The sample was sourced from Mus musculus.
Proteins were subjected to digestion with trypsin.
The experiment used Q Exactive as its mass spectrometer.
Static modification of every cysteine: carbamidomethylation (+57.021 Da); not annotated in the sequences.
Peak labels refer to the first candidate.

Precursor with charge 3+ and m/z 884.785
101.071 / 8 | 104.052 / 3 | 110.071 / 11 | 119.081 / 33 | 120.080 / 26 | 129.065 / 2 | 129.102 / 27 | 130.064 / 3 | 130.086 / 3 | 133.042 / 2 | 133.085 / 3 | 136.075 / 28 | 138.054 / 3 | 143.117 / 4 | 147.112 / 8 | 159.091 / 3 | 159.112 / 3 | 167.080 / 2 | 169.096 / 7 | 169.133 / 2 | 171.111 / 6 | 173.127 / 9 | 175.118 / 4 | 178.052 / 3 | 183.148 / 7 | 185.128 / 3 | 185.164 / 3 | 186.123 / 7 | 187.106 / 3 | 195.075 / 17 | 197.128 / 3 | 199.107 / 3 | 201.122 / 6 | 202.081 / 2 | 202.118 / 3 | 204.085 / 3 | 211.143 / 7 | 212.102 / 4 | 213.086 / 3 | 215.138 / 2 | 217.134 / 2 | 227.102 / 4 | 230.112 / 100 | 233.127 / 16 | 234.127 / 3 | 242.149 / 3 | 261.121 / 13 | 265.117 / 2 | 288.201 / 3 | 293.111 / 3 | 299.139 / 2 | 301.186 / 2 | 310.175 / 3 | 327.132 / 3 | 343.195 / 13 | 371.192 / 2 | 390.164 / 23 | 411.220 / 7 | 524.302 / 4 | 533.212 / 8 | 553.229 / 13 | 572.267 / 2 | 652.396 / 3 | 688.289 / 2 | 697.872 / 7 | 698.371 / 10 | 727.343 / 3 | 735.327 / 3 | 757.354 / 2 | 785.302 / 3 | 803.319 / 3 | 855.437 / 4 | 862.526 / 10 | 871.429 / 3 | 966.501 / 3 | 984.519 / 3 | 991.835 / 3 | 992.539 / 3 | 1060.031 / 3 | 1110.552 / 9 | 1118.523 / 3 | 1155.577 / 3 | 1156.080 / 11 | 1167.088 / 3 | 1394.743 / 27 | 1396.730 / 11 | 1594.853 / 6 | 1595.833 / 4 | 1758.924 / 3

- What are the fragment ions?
  Q immonium 101.071, F immonium 120.080, y1-H2O 129.102, y1-NH3 130.086, C(cam) immonium 133.042, Y immonium 136.075, y1 147.112, a2 202.118, b2-H2O 212.102, b2-NH3 213.086, b2 230.112, y2 310.175, b3 343.195, int. PYE 390.164, y3 411.220, y4 524.302, int. PFCQ 533.212, y5 652.396, y11++ 697.872, y11++ 13C 698.371, int. PYEYYS 803.319, y7 862.526, y18++ 1155.577, y11 1394.743, y13 1594.853

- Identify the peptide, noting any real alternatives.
  TQLPYEYYSLPFCQPIKITYK, 99%

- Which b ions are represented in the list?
  b2 and b3.

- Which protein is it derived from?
  Transmembrane 9 superfamily member 4 (Tm9sf4, Q8BH24), residues 52 to 72.